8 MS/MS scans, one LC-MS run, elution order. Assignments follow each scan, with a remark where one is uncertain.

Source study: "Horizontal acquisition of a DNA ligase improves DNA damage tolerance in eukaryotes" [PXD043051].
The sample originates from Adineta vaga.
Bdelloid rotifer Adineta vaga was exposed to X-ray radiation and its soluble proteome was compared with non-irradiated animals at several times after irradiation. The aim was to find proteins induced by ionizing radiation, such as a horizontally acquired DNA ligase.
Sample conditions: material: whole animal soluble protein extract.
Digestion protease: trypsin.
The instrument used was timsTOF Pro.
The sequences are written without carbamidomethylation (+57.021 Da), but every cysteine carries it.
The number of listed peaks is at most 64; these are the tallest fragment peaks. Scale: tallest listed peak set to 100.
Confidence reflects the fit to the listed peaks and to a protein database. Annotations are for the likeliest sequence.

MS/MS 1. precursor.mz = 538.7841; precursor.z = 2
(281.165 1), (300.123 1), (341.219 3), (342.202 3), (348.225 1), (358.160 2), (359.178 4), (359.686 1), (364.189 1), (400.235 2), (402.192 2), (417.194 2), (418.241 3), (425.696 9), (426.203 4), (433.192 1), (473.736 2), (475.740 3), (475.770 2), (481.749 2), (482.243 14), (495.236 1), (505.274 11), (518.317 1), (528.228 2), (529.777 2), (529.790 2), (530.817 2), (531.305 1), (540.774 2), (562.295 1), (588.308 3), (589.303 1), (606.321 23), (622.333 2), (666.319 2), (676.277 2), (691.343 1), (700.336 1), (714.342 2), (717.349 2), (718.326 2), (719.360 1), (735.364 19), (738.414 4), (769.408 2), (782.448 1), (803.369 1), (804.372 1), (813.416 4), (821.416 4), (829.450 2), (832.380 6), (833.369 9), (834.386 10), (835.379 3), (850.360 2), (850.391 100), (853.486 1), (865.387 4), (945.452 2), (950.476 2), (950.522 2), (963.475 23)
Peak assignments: 342.202 b3, 358.160 int IDE, 359.178 y6-H2O 2+, 418.241 y3, 425.696 y7 2+, 482.243 y8 2+, 505.274 y4, 529.777 precursor-H2O 2+, 588.308 y5-H2O, 606.321 y5, 717.349 y6-H2O, 735.364 y6, 769.408 b7-H2O, 832.380 y7-H2O, 833.369 y7-NH3, 850.391 y7, 963.475 y8
What it could be:
* IIDETSKDR [0.99]

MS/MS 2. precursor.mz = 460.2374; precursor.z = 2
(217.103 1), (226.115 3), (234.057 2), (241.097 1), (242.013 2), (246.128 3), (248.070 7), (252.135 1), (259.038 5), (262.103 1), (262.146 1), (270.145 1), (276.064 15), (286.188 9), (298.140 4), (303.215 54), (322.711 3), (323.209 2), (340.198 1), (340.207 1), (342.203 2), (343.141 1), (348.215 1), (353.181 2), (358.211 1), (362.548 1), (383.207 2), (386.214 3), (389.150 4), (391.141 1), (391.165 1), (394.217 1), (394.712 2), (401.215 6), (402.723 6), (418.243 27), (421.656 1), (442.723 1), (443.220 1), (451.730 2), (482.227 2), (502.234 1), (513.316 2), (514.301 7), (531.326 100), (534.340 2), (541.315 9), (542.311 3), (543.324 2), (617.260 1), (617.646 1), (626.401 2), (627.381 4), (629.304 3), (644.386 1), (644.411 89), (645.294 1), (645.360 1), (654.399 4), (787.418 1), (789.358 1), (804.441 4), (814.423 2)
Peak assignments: 248.070 a2, 276.064 b2, 286.188 y2-NH3, 303.215 y2, 322.711 y5 2+, 342.203 int IID, 389.150 b3, 401.215 y3-NH3, 402.723 y6 2+, 418.243 y3, 451.730 precursor-NH3 2+, 502.234 b4, 513.316 y4-H2O, 514.301 y4-NH3, 531.326 y4, 617.260 b5, 626.401 y5-H2O, 627.381 y5-NH3, 644.411 y5, 787.418 y6-NH3, 804.441 y6
What it could be:
* DCIIDKR [0.99]

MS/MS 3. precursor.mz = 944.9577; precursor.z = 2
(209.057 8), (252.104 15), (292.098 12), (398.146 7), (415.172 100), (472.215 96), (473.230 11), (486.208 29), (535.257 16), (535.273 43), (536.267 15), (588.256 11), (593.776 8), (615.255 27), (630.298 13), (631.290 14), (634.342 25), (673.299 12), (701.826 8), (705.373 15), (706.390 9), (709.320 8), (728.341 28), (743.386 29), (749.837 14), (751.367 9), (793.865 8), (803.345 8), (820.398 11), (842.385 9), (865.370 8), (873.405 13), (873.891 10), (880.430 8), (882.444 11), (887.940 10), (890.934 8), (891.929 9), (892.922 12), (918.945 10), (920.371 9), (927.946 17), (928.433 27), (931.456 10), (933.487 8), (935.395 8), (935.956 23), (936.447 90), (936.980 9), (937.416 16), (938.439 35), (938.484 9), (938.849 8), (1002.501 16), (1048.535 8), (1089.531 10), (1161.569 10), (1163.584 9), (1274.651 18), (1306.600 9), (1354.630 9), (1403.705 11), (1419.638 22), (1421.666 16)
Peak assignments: 398.146 b3-NH3, 415.172 b3, 486.208 b4, 535.257 b9 2+, 535.273 y5, 615.255 b5, 634.342 y6, 705.373 y7, 728.341 b6, 820.398 y8, 842.385 b7, 887.940 y16 2+, 933.487 y9, 935.956 precursor-H2O 2+, 936.447 precursor-NH3 2+, 1161.569 y11, 1274.651 y12, 1354.630 b12, 1403.705 y13
What it could be:
* NHYAEINNLDAVGTTEK [0.99]

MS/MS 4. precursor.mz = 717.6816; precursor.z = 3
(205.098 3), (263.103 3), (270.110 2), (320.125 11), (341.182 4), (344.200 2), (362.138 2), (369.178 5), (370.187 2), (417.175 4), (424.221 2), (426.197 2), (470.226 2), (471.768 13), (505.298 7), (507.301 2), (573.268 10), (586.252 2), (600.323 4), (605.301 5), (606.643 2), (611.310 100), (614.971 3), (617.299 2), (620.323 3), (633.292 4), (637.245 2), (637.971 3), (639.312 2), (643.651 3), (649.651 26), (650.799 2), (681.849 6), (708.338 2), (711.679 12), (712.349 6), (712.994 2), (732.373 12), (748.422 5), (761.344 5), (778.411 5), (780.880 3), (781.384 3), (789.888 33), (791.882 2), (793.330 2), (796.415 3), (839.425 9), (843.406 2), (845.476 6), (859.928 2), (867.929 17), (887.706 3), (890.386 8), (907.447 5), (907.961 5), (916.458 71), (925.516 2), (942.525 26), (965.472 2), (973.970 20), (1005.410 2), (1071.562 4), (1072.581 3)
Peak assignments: 205.098 b2, 263.103 int FD, 270.110 int DPG, 320.125 b3, 341.182 int PKD, 369.178 int DPGV, 417.175 b4, 470.226 int PGVDT, 471.768 y9 2+, 505.298 y5, 573.268 b6, 600.323 y11 2+, 611.310 y17 3+, 620.323 y6, 633.292 int PGVDTY, 649.651 y18 3+, 681.849 y12 2+, 711.679 precursor-H2O 3+, 732.373 y13 2+, 748.422 y7, 780.880 y14-H2O 2+, 781.384 y14-NH3 2+, 789.888 y14 2+, 839.425 y15 2+, 845.476 y8, 867.929 y16 2+, 907.447 y17-H2O 2+, 916.458 y17 2+, 942.525 y9, 965.472 y18-NH3 2+, 973.970 y18 2+, 1071.562 y10
What it could be:
* GFDPGVDTYQEPPKDGTSLK [0.99]

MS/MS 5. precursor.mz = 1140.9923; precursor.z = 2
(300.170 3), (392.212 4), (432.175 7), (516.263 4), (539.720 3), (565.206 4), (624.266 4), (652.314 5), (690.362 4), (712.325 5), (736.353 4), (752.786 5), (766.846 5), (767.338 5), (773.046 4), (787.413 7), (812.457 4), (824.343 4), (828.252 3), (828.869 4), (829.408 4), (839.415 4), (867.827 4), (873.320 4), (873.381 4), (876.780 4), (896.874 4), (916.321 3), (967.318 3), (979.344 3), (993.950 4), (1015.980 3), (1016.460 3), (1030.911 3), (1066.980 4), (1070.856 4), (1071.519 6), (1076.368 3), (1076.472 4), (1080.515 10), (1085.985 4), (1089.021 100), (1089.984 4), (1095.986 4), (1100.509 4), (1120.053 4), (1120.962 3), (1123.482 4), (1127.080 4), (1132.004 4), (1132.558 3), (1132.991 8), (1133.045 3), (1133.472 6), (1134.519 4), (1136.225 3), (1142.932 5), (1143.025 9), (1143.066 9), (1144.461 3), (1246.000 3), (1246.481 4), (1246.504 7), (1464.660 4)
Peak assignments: 766.846 y12 2+, 787.413 y6, 824.343 y13 2+, 1132.004 precursor-H2O 2+, 1246.504 b12-H2O
What it could be:
* FSGGLGDDDDREDDNQAWLR [0.60]

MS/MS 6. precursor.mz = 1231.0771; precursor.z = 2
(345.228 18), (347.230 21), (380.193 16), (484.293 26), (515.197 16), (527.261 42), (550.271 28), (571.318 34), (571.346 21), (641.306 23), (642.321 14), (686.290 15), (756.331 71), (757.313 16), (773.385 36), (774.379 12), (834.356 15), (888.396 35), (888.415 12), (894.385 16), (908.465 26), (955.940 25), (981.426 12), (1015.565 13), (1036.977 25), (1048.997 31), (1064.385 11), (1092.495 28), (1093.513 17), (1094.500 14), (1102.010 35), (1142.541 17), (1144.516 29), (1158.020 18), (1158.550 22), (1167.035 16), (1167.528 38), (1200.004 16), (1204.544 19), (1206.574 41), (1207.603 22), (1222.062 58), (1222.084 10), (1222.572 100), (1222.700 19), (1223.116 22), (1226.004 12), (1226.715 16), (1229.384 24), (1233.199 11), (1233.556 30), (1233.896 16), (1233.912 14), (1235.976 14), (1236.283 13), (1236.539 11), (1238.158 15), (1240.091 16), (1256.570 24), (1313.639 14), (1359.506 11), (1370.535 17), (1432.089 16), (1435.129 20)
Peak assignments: 347.230 y3, 380.193 int LEH, 484.293 y4, 527.261 b4, 571.318 y5, 641.306 b5, 756.331 b6, 773.385 y7, 888.396 y8, 1092.495 b19-H2O 2+, 1093.513 b9, 1158.020 b20 2+, 1206.574 b10, 1222.062 precursor-H2O 2+, 1222.572 precursor-NH3 2+
What it could be:
* FLEHNDHSIIGYFDSDSHSLK [0.98]

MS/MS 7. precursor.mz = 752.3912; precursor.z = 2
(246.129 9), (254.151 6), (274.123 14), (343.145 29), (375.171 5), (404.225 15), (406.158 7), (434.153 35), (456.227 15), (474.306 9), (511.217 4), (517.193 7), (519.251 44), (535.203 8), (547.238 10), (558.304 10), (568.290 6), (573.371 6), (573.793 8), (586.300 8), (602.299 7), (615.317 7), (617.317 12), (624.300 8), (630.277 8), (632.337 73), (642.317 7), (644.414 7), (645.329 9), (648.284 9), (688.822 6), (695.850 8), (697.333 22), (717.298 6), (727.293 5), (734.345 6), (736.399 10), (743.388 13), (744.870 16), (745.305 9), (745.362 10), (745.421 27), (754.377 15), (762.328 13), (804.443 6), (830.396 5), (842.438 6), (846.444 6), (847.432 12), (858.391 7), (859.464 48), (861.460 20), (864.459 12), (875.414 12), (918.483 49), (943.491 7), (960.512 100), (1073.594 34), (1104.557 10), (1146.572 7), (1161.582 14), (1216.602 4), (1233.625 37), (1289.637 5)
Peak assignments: 254.151 b3-H2O, 474.306 y4, 558.304 a6, 568.290 b6-H2O, 573.371 y5, 586.300 b6, 644.414 y6, 645.329 y13 2+, 695.850 y14 2+, 743.388 precursor-H2O 2+, 804.443 y7, 861.460 y8, 918.483 y9, 1104.557 y10, 1161.582 y11, 1289.637 y13
What it could be:
* LTGAGWGGCAVSLVR [0.99]

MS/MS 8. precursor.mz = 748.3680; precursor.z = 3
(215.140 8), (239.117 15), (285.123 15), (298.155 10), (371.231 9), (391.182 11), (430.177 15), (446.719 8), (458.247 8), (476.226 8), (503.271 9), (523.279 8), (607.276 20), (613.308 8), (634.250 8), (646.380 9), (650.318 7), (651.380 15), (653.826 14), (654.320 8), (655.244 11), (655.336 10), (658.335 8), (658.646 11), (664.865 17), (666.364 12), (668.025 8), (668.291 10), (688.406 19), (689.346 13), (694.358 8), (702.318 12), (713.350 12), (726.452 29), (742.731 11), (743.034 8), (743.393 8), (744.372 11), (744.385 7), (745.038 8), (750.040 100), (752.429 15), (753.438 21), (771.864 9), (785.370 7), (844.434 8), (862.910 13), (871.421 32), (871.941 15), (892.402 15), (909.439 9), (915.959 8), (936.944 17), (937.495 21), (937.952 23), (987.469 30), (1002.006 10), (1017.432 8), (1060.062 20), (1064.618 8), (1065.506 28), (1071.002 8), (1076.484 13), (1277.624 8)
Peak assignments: 371.231 b4, 607.276 y10 2+, 658.646 y17 3+, 713.350 y12 2+, 862.910 y15-NH3 2+, 871.421 y15 2+, 936.944 y16 2+, 987.469 y17 2+, 1065.506 y19 2+, 1076.484 y9
What it could be:
* IGVTMSQTVLHPDMLDACVR [0.90]